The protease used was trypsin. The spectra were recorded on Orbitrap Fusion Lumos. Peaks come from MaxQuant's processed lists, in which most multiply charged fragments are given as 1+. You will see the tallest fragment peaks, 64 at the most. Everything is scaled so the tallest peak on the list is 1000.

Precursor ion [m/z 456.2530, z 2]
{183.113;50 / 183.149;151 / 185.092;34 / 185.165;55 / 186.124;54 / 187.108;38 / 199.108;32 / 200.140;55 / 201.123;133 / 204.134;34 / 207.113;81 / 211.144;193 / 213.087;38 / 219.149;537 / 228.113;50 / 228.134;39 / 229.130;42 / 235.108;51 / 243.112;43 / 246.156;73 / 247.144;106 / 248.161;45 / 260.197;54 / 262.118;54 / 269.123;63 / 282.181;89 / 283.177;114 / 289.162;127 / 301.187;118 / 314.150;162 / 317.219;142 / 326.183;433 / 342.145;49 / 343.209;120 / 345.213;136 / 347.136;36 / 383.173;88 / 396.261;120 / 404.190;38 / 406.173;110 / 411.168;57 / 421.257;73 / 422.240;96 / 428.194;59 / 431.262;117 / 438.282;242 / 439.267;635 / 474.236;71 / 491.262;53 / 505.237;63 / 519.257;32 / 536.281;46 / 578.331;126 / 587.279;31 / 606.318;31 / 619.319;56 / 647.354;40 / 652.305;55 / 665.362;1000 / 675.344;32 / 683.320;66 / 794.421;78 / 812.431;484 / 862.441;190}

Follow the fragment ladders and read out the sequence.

The precursor has m/z 456.2530 and charge 2+, which gives a neutral mass of 910.491 Da.

y ladder from the C-terminus, baseline water + proton = 19.018:
y2 260.197: +241.179 = perhaps K + L/I (order unknown)
y3 317.219: +57.022 = G
y4 431.262: +114.043 = N
y5 578.331: +147.069 = F
y6 665.362: +87.031 = S
y7 812.431: +147.069 = F
End of the y ladder to MH+: 99.07 = V

b series | from N-terminus | start H+ (1.007):
b2 247.144: +246.137 = perhaps F + V (order unknown)
b 652.305: +405.161 = a stretch of undetermined residues
(MH+ - H2O) less the final b ion: 241.18 = perhaps K + L/I (order unknown)

Together the steps give VFSFNG(241.179 Da), with each open stretch written as its mass.

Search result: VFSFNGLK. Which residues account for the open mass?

LK weighs 241.179, for the gap of 241.179.
Its calculated mass is 910.491 Da, and the precursor gives 910.491.

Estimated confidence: secure
Ions assigned: 219.149 a2+ | 247.144 b2+ | 260.197 y2+ | 317.219 y3+ | 406.173 internal-SFNG | 431.262 y4+ | 578.331 y5+ | 647.354 y6-H2O+ | 652.305 b6+ | 665.362 y6+ | 794.421 y7-H2O+ | 812.431 y7+